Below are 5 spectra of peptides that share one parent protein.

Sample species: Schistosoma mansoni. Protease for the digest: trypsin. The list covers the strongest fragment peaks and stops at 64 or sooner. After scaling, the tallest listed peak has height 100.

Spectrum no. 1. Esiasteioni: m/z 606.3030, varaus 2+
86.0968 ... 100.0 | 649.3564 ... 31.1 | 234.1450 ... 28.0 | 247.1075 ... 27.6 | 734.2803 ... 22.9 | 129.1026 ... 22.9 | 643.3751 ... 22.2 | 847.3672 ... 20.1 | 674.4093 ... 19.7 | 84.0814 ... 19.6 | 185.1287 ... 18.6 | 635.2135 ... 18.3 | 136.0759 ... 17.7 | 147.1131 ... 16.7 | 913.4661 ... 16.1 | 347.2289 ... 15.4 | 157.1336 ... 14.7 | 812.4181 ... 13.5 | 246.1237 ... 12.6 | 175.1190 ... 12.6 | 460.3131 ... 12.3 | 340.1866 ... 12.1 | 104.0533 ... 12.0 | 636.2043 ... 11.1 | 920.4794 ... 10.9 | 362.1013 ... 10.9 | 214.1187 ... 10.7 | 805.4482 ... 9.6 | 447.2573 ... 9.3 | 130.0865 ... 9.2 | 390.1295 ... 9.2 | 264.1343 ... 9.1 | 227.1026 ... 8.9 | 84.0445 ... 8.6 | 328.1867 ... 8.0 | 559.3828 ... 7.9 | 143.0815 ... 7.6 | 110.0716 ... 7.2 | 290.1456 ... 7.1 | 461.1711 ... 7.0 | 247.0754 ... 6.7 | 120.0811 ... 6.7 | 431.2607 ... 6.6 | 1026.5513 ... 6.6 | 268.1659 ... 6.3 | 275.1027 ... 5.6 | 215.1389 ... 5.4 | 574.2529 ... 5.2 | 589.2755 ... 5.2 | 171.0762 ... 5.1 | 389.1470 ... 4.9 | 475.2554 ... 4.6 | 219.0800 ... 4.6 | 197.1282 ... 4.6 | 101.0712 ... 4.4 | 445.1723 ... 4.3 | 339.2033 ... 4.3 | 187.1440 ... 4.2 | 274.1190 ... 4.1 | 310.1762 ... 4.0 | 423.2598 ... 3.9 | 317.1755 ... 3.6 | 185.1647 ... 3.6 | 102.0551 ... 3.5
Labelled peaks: [(86.0968, "imm. L/I"), (234.1450, "y2"), (734.2803, "b6-H2O"), (129.1026, "y1-H2O"), (847.3672, "b7-H2O"), (674.4093, "y6"), (84.0814, "imm. K-NH3"), (635.2135, "b5-H2O"), (136.0759, "imm. Y"), (147.1131, "y1"), (347.2289, "y3"), (460.3131, "y4"), (104.0533, "imm. M"), (920.4794, "y8"), (362.1013, "internal DMD"), (805.4482, "y7"), (130.0865, "y1-NH3"), (390.1295, "b3-NH3"), (264.1343, "a2"), (84.0445, "imm. Q-NH3"), (328.1867, "internal DVL"), (559.3828, "y5"), (461.1711, "internal DMDV"), (247.0754, "internal DM"), (275.1027, "b2-NH3"), (389.1470, "b3-H2O"), (219.0800, "internal DM-CO"), (101.0712, "a1"), (274.1190, "b2-H2O")]
Best match: QYDMDVLLSK (99%)

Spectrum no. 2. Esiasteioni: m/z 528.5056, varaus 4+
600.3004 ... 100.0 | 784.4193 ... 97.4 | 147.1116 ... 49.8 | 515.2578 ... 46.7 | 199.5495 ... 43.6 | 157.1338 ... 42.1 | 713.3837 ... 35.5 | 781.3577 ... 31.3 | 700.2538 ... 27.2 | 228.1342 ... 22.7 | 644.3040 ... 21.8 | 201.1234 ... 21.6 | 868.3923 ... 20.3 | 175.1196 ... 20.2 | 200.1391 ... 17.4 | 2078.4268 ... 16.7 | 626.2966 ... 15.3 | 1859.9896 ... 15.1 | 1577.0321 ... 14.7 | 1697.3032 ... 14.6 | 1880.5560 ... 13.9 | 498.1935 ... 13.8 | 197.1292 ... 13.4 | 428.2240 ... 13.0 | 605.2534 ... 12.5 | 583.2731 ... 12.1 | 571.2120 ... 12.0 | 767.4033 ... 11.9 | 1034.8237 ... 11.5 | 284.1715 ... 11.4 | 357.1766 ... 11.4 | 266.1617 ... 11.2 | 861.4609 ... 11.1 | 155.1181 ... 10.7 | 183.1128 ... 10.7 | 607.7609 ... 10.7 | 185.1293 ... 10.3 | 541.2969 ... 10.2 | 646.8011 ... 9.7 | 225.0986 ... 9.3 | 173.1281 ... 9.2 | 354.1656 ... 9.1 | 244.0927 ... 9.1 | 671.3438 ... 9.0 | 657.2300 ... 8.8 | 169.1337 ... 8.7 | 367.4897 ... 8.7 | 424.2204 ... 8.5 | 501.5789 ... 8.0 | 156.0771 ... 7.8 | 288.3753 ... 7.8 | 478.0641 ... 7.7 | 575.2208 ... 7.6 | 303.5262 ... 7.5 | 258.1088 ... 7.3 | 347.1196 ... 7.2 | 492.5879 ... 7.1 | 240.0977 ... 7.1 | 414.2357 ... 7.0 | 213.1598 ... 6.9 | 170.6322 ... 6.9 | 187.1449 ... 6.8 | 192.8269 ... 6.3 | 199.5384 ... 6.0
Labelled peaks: [(600.3004, "b5"), (784.4193, "b7"), (147.1116, "y1"), (515.2578, "y5"), (157.1338, "internal LA-CO"), (713.3837, "b6"), (781.3577, "y7"), (228.1342, "internal VQ"), (644.3040, "y6"), (201.1234, "internal LS"), (868.3923, "y8"), (200.1391, "internal VQ-CO"), (626.2966, "y6-H2O"), (428.2240, "y4"), (583.2731, "b5-NH3"), (767.4033, "b7-NH3"), (284.1715, "y2"), (357.1766, "internal VQE"), (266.1617, "y2-H2O"), (183.1128, "internal LS-H2O"), (607.7609, "y12++"), (185.1293, "internal LA"), (225.0986, "internal SH"), (173.1281, "internal LS-CO"), (258.1088, "internal QE"), (347.1196, "internal SGSD"), (240.0977, "internal QE-H2O")]
Best match: DKVQELALSGSDSHESGSHK (99%)

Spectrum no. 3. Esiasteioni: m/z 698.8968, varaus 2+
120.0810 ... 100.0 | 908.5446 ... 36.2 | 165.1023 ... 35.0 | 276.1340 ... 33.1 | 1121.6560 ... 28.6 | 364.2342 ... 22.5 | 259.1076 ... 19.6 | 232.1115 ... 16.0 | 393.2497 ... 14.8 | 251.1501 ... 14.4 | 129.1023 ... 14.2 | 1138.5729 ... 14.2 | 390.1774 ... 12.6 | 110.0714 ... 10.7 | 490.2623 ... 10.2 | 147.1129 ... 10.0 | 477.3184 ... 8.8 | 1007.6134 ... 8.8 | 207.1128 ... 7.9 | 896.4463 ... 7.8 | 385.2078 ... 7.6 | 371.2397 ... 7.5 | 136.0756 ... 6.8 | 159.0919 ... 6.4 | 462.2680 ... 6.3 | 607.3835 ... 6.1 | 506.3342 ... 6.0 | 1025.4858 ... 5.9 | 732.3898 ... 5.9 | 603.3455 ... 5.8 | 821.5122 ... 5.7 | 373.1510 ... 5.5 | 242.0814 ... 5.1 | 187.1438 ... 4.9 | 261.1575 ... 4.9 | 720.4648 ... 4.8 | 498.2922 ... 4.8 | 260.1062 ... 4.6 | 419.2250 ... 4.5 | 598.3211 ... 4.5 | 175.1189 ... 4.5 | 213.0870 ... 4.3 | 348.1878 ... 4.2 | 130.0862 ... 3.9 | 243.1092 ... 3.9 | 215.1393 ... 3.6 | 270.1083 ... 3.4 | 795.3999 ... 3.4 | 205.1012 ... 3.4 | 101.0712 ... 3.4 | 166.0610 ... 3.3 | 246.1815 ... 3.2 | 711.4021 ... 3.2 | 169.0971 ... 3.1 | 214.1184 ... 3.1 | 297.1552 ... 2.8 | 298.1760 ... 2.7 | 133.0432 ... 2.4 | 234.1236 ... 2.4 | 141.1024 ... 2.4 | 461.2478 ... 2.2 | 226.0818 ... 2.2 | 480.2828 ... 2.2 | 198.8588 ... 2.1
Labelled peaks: [(120.0810, "imm. F"), (908.5446, "y8"), (276.1340, "b2"), (1121.6560, "y10"), (259.1076, "b2-NH3"), (393.2497, "y3"), (129.1023, "y1-H2O"), (390.1774, "b3"), (147.1129, "y1"), (1007.6134, "y9"), (607.3835, "y5"), (506.3342, "y4"), (821.5122, "y7"), (373.1510, "b3-NH3"), (187.1438, "internal TL-CO"), (261.1575, "internal IF"), (720.4648, "y6"), (130.0862, "y1-NH3"), (243.1092, "internal QN"), (215.1393, "internal TL"), (101.0712, "imm. Q"), (246.1815, "y2"), (214.1184, "internal NV")]
Best match: FQNVSTLTIFVK (99%)
Probably mixed in: C(+57.02)VLETFADSLSR (2+, m/z 699.34): y1 175.1189, b2 260.1062, y4 462.2680, y7 795.3999, y8 896.4463, y9 1025.4858, y10 1138.5729

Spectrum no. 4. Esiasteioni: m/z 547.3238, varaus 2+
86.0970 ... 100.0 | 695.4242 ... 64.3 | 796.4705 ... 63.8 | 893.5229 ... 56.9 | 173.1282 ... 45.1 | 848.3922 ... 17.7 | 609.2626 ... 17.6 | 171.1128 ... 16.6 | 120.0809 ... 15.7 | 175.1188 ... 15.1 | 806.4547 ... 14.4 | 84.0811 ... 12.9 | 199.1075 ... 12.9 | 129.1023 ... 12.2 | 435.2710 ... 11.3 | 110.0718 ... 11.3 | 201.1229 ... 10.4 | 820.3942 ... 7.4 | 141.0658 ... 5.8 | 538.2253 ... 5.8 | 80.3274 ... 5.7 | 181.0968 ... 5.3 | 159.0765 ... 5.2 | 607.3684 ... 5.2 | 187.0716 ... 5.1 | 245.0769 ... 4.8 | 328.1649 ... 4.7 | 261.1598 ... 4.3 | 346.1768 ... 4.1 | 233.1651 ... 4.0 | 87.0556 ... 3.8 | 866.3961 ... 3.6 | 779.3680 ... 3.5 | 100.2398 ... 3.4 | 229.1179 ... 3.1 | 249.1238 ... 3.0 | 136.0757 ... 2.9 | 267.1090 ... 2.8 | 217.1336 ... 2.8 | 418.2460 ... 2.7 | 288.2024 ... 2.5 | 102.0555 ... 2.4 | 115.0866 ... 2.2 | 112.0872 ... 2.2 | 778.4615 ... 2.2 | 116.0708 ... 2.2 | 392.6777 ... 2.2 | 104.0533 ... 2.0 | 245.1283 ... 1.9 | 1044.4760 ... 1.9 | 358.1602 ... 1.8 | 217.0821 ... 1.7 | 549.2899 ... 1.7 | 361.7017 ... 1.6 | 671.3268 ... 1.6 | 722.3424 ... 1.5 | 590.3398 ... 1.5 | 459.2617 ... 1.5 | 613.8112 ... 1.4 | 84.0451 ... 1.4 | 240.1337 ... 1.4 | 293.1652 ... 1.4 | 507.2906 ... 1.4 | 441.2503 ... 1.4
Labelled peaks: [(86.0970, "imm. L/I"), (695.4242, "y5"), (796.4705, "y6"), (893.5229, "y7"), (173.1282, "a2"), (171.1128, "internal PT-CO"), (120.0809, "imm. F"), (175.1188, "y1"), (199.1075, "internal PT"), (435.2710, "y3"), (201.1229, "b2"), (181.0968, "internal PT-H2O"), (328.1649, "internal PTF-H2O"), (261.1598, "internal FI"), (346.1768, "internal PTF"), (233.1651, "internal FI-CO"), (249.1238, "internal TF"), (418.2460, "y3-NH3"), (288.2024, "y2"), (112.0872, "imm. R-NH3"), (778.4615, "y6-H2O"), (459.2617, "internal LPTF")]
Best match: SLPTFIFLR (99%)

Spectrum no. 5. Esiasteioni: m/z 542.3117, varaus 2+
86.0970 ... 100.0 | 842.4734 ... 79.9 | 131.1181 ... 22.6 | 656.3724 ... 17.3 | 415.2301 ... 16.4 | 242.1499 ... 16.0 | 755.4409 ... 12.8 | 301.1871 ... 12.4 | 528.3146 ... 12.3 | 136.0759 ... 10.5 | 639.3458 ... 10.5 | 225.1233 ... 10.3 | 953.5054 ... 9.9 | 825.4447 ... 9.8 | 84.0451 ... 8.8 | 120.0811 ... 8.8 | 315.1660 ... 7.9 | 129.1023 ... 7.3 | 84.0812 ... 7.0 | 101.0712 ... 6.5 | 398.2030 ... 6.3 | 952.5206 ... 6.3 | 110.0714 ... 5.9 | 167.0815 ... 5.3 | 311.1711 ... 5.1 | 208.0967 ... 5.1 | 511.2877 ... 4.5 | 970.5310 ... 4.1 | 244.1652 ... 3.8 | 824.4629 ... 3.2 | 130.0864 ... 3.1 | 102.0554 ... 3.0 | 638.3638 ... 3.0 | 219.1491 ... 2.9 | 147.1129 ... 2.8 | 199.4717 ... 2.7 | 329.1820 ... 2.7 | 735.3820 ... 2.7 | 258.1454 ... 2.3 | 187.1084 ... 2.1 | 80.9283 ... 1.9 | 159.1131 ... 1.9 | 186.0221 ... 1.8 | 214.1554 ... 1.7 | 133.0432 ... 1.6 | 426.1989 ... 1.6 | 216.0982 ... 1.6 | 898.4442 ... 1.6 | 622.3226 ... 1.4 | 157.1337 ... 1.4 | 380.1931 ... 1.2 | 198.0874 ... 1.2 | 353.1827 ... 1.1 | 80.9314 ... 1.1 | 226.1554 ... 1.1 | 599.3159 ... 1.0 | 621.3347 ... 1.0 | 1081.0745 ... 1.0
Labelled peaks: [(86.0970, "imm. L/I"), (842.4734, "y8"), (656.3724, "y6"), (415.2301, "y4"), (242.1499, "b2"), (755.4409, "y7"), (301.1871, "y3"), (528.3146, "y5"), (639.3458, "y6-NH3"), (225.1233, "b2-NH3"), (953.5054, "y9-NH3"), (825.4447, "y8-NH3"), (84.0451, "imm. Q-NH3"), (315.1660, "internal QSV"), (129.1023, "y1-H2O"), (84.0812, "imm. K-NH3"), (101.0712, "imm. Q"), (398.2030, "y4-NH3"), (952.5206, "y9-H2O"), (311.1711, "b3-H2O"), (511.2877, "y5-NH3"), (970.5310, "y9"), (244.1652, "y2"), (824.4629, "y8-H2O"), (130.0864, "y1-NH3"), (147.1129, "y1"), (329.1820, "b3"), (187.1084, "internal SV"), (159.1131, "internal SV-CO"), (214.1554, "a2"), (216.0982, "internal QS"), (198.0874, "internal QS-H2O"), (226.1554, "y2-H2O")]
Best match: IQSVQINGPK (99%)

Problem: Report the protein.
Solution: Putative thioredoxin-like protein (G4VMK4).

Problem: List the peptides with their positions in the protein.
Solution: SLPTFIFLR (80-88), DKVQELALSGSDSHESGSHK (106-125), QYDMDVLLSK (132-141), IQSVQINGPK (191-200), FQNVSTLTIFVK (251-262).

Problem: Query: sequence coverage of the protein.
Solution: Residues covered: 61; residues in the protein: 303; coverage: 20%.